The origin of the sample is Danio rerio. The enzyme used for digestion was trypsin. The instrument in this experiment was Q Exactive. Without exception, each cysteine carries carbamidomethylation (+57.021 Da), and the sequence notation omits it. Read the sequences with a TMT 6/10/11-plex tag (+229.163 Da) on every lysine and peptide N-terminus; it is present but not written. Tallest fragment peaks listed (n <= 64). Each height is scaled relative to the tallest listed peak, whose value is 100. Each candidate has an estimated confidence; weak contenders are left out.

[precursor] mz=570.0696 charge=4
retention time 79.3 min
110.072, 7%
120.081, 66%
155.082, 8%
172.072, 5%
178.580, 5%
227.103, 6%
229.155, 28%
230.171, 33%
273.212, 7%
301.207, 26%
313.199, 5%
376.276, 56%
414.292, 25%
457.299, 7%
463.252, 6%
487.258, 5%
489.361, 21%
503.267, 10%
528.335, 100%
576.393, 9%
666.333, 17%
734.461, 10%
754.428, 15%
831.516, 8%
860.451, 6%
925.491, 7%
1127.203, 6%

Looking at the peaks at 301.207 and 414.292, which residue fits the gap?
The gap is 113.085, which matches leucine or isoleucine (L/I), residue mass 113.084.

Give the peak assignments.
- y1 +K, 376.28
- y2 +L, 489.36
- y3 +S, 576.39
- y5 +GT, 734.46
- y6 +P, 831.52
- b1 +A, 301.21
- b2 +I, 414.29
- b3 +N, 528.34
- b5 +PE, 754.43
- b7 +NG, 925.49
- a1, 273.21
- int. PG, 155.08
- int. NG, 172.07
- int. PE, 227.10
- imm F, 120.08
- intact tag, 230.17

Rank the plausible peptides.
AINPENGFFGVAPGTSLK
How sure: 99%

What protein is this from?
phosphoenolpyruvate carboxykinase (GTP) (pck2, Q6P3H6), residues 335 to 352.

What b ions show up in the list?
b1, b2, b3, b5 and b7.

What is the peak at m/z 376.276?
m/z 376.276 = y1; the last residue (K), charge 1+.

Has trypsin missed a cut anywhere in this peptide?
Zero missed sites.